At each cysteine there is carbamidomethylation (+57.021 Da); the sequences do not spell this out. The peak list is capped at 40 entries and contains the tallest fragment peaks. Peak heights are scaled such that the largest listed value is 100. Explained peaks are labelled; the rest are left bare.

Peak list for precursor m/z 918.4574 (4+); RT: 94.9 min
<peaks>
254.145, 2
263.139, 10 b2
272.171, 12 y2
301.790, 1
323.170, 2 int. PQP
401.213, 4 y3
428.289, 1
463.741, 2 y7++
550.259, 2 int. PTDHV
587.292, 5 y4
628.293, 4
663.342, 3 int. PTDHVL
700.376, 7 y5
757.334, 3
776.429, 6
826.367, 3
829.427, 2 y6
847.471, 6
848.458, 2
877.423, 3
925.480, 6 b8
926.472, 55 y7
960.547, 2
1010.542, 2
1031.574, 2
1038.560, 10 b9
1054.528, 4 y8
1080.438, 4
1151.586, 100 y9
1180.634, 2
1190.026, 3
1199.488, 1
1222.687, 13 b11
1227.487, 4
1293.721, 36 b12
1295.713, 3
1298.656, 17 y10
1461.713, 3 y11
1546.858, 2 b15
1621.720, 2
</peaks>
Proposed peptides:
* YVIPTDHVLLAAPGVSATDECYFPQPELWEPR - 99%
PTMs: only the fixed ones
Elemental formula: C169H248N40O50S
Monoisotopic mass: 3669.7814 Da
Error: +5.2 ppm
Matched intensity: 84%
Cleavages seen: 16 of 31
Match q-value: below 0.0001
From protein: Eburicol 14-alpha-demethylase (SMACR_05737, A0A8S8ZRW9)
Residues: 390-421
Species: Sordaria macrospora

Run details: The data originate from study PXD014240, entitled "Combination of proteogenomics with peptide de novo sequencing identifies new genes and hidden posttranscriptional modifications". organism=Sordaria macrospora. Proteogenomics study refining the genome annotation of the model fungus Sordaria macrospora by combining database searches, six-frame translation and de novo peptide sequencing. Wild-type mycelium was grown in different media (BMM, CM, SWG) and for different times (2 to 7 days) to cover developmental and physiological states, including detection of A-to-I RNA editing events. Sample details: strain: R19027 (wild type); genotype: wild type; genome: PRJNA391581; material: mycelium; time: 7 days; medium: BMM liquid medium; method: trypsin digestion, pH 8. Enzyme used for proteolysis: trypsin.